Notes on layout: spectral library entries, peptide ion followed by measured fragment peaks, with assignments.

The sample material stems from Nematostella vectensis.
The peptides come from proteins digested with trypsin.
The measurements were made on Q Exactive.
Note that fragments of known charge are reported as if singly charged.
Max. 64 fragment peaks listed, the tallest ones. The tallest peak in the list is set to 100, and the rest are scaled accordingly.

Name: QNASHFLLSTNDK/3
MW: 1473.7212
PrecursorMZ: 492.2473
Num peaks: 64
110.072 29 Imm-H
120.081 100 Imm-F
129.102 62 y1-H2O
130.086 21 y1-NH3
133.043 13
136.076 13
143.082 9
147.113 30 y1
159.076 8 int. AS
171.076 19 int. ST-H2O
173.129 6 int. LS-CO
175.119 15
181.061 13
189.069 10
189.087 6 int. ST
198.087 9
201.123 6 int. LS
215.139 11
225.098 13 b2-H2O
226.082 15 b2-NH3
233.165 9
234.091 23
243.134 8
244.073 7
246.619 13
262.085 13
262.140 18 y2
294.180 7
296.136 10 b3-H2O
359.155 6 y3-NH3
372.166 6 int. SHF
376.183 17 y3
383.168 6 b4-H2O
391.143 7
418.157 8 int. STND
446.273 29
477.230 23 y4
503.203 7
504.185 12
520.227 52 b5-H2O
521.210 28 b5-NH3
537.784 7 y9(2+)
564.262 85 y5
575.314 28
639.292 10
640.285 9
651.251 18
667.293 38 b6-H2O
668.279 41 b6-NH3
677.346 57 y6
722.382 65
753.371 9
764.330 10
780.378 22 b7-H2O
781.363 31 b7-NH3
790.431 24 y7
823.429 13
854.410 14
937.497 18 y8
965.474 28
1007.536 8
1161.586 8 y10
1232.626 9 y11
1456.717 16
Posterior probability: 0.99

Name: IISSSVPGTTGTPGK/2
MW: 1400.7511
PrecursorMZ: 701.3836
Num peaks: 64
110.071 3
120.081 7
129.102 52 y1-H2O
130.086 3 y1-NH3
136.076 9
147.113 6 y1
175.119 3
183.149 1
186.124 2 y2-H2O
197.165 2
199.108 3 int. TP
199.180 49 a2
201.123 3 int. IS
226.083 3
227.175 23 b2
240.134 6
242.187 5
244.093 7
256.129 3 int. PGT
258.145 4
282.179 6
296.197 2 b3-H2O
298.139 2
301.187 17 y3
314.206 5 b3
315.166 2
325.149 2
339.166 2
343.161 12
346.161 3
357.178 4 int. PGTT
361.171 5 int. SSSV
383.228 3 b4-H2O
390.198 3
395.265 3
402.234 3 y4
438.234 6
452.249 3
456.246 8
459.256 3 y5
470.261 4 b5-H2O
474.257 6
479.224 3
488.285 2
497.235 13
515.246 10 int. PGTTGT
551.318 3
560.302 2 y6
569.326 3 b6-H2O
602.357 2
698.430 15
717.372 7
797.414 14 y9-H2O
815.424 100 y9
830.459 3
845.496 4
857.398 2
914.492 7 y10
1001.516 5 y11
1088.557 7 y12
1157.576 3 y13-H2O
1159.620 2
1175.590 32 y13
1859.922 10
Posterior probability: 0.99

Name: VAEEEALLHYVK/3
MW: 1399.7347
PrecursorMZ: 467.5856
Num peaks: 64
102.055 33 Imm-E
104.053 7
110.071 29 Imm-H
120.081 46
129.102 45 y1-H2O
130.086 32 y1-NH3
133.043 8
136.076 22 Imm-Y
141.102 8
143.118 100 a2
147.113 56 y1
155.082 17
157.134 7
159.092 8
171.077 9
171.113 53 b2
173.092 43 int. AE-CO
175.119 12
183.112 8
183.149 10
195.076 10
201.087 61 int. AE
207.113 10
213.087 11
228.135 11
231.097 19 int. EE-CO
233.165 12
241.082 37 int. EE-H2O
246.181 14 y2
251.150 24 int. LH
259.092 23 int. EE
278.153 12
280.111 17
301.130 19 int. HY
318.181 8
330.128 16 int. AEE
365.193 17
370.124 23
409.244 32 y3
414.214 11 int. LHY
441.161 21
477.776 10 y8-H2O(2+)
478.277 13
502.270 15
504.320 8
527.293 14 int. LLHY
546.303 54 y4
606.335 16
635.362 9
659.386 49 y5
673.388 29
706.402 18
744.432 22
772.471 39 y6
820.448 34
843.507 54 y7
891.501 11
972.550 41 y8
1051.533 16
1083.582 32 y9-H2O
1101.592 33 y9
1212.631 36 y10-H2O
1230.641 10 y10
1301.670 33 y11
Posterior probability: 0.99

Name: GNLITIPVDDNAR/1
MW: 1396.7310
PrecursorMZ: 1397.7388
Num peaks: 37
246.156 4 y2
285.155 2 b3
343.172 5
360.199 80 y3
368.193 1
398.237 2 b4
457.213 1 y4-H2O
458.198 3
464.251 1
475.226 100 y4
481.275 6
499.287 3 b5
573.226 3
577.334 1
590.250 4 y5
594.362 5 b6-H2O
612.262 5 int. PVDDNA
612.371 2 b6
630.273 2
726.337 7
744.345 2
751.327 1
752.327 2
769.347 25 y7-NH3
786.373 21 y7
899.461 6 y8
983.474 1 y9-NH3
1000.508 5 y9
1113.579 1 y10
1226.676 4 y11
1323.679 4 y12-NH3
1340.674 1
1353.711 21
1355.707 3
1362.703 4
1379.725 24 prec-H2O
1380.710 37 prec-NH3
Posterior probability: 0.99

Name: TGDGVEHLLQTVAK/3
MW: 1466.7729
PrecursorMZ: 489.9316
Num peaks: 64
104.053 9
110.072 52 Imm-H
113.071 12
120.081 100
129.102 87 y1-H2O
130.050 8
130.086 29 y1-NH3
131.082 43 a2
132.102 13
136.076 43
141.066 8 b2-H2O
143.118 7
147.113 44 y1
157.097 14 int. GV
157.133 7
158.092 8
159.076 50 b2
159.091 13
166.086 22
171.149 7
173.129 25
175.119 7
193.097 9
199.180 16
200.139 16 y2-H2O
201.124 23 y2-NH3
215.113 7
218.150 40 y2
226.118 11
228.135 9
230.077 8 int. GDG
244.129 10
251.151 8 int. HL
253.117 7
267.108 11 int. EH
274.101 9 b3
283.138 13
286.152 8
317.219 9 y3
362.183 9
386.214 8
418.265 14 y4
473.215 12
519.803 11 y9(2+)
538.221 7
546.325 12 y5
651.301 9
659.409 35 y6
674.865 7 y13-H2O(2+)
680.337 7
699.365 12
704.356 7
704.361 19
751.363 7
772.493 27 y7
821.412 8
909.549 50 y8
975.481 7
1019.585 10
1038.595 9 y9
1194.685 56 y11
1309.710 38 y12
1349.709 7 y13-NH3
1366.732 71 y13
Posterior probability: 0.99

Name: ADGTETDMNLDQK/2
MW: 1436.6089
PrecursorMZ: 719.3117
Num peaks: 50
105.671 11
110.072 12
129.102 66 y1-H2O
130.086 11 y1-NH3
138.113 8
140.047 63
141.066 17
143.339 8
146.931 10
147.113 21 y1
150.151 10
159.076 36 a2
169.097 51
175.120 13
187.072 22 b2
213.087 18
241.129 11
244.094 18 b3
256.092 10
257.160 14 y2-H2O
258.145 35 y2-NH3
259.776 9
266.078 62
275.172 39 y2
281.122 14
284.089 15
288.121 10 int. GTE
310.747 11
352.473 12
390.197 33 y3
401.557 10
461.166 9
503.282 13 y4
550.755 10
582.312 10
588.761 10 y10-H2O(2+)
612.957 12
624.785 11
630.633 10
698.979 16
705.333 100
711.344 12
748.371 15 y6
762.324 9
877.425 11
899.471 16
949.460 41
964.435 68 y8
1093.478 14 y9
1197.609 15
Posterior probability: 0.99